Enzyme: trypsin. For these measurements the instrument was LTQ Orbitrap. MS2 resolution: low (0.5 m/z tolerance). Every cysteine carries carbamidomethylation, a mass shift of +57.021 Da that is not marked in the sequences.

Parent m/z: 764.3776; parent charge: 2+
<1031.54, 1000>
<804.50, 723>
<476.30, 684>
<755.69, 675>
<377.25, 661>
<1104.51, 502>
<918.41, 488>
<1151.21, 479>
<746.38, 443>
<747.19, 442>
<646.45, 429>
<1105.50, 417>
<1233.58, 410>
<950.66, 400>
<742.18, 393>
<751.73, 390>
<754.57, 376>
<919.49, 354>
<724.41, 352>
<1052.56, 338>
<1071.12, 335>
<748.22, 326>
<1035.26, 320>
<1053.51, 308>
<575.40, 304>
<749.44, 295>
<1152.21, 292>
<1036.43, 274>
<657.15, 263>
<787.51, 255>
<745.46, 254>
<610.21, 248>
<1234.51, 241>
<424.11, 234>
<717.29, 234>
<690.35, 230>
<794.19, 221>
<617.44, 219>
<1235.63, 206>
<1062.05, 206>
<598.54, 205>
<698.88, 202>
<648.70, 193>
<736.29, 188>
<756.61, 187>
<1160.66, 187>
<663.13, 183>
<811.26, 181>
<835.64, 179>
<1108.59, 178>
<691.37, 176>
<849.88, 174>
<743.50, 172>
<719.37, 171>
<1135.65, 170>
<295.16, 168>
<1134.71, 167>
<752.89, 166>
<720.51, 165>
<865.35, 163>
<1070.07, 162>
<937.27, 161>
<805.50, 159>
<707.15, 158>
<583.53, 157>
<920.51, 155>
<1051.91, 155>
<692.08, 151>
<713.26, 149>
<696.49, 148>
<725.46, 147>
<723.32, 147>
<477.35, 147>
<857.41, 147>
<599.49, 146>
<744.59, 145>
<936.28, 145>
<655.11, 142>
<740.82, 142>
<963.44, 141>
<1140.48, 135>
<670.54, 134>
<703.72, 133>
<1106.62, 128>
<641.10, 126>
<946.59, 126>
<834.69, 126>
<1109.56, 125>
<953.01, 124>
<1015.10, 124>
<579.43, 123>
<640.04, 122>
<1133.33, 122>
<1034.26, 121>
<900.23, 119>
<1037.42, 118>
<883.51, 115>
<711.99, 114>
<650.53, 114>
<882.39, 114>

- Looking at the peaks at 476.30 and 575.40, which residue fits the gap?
  The observed gap, 99.10, agrees with the residue mass of valine (V), 99.07.

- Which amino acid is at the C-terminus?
  The residue is lysine (K).

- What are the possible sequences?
  FFEWNSAAVVTEK
Confidence: 0.99

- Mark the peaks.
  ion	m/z
b2	295.16
y3	377.25
b3	424.11
y4	476.30
y4 M+1	477.35
y5	575.40
b4	610.21
y11^2+	617.44
y6	646.45
b5	724.41
b5 M+1	725.46
parent-18^2+	755.69
y8-17	787.51
y8	804.50
y8 M+1	805.50
b7-17	865.35
b7	882.39
y9	918.41
y9 M+1	919.49
b9	1052.56
y10	1104.51
y10 M+1	1105.50
y11	1233.58
y11 M+1	1234.51

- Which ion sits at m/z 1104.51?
  Ion y10 is the peak at m/z 1104.51: the last 10 residues (WNSAAVVTEK), charge 1+.

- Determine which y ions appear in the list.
  y3, y4, y5, y6, y8, y9, y10 and y11.

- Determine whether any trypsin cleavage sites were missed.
  No, none.

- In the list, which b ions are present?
  b2, b3, b4, b5, b7 and b9.